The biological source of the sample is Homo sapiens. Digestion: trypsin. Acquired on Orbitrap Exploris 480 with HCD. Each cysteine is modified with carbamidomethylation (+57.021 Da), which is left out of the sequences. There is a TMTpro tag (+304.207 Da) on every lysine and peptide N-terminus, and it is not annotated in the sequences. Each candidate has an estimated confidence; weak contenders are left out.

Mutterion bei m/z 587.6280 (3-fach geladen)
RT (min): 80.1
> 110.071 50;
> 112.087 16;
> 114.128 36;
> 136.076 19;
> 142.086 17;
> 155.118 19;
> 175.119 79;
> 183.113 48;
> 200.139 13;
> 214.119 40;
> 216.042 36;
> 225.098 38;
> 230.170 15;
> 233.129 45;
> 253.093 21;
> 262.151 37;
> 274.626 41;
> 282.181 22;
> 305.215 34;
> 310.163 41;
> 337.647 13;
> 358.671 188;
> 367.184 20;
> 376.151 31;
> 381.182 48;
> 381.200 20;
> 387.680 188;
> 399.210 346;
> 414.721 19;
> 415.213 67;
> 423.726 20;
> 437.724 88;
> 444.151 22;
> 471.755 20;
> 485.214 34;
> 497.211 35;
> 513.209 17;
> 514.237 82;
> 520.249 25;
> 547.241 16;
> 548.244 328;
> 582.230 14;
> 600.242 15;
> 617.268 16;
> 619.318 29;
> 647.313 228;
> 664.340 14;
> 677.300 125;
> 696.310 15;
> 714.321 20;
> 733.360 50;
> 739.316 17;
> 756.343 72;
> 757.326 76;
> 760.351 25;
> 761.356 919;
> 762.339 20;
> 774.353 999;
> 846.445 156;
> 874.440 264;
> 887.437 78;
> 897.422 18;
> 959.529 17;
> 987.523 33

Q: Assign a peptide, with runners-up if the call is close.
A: Y(ph)VNILPYDHSR (0.99)

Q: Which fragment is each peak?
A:
  175.119 y1 +R
  262.151 y2 +S
  399.210 y3 +H
  514.237 y4 +D
  677.300 y5 +Y
  774.353 y6 +P
  387.680 y6^2+
  887.437 y7 +L
  548.244 b1 +Y(ph)
  647.313 b2 +V
  761.356 b3 +N
  874.440 b4 +I
  987.523 b5 +L
  381.200 y3-H2O
  497.211 y4-NH3
  756.343 y6-H2O
  757.326 y6-NH3
  520.249 a1
  619.318 a2
  733.360 a3
  846.445 a4
  959.529 a5
  214.119 internal-VN
  225.098 internal-HS
  253.093 internal-DH
  376.151 internal-PYD
  513.209 internal-PYDH
  600.242 internal-PYDHS
  110.071 immonium H
  112.087 immonium R-NH3
  136.076 immonium Y
  216.042 immonium Y(ph)
  305.215 tag ion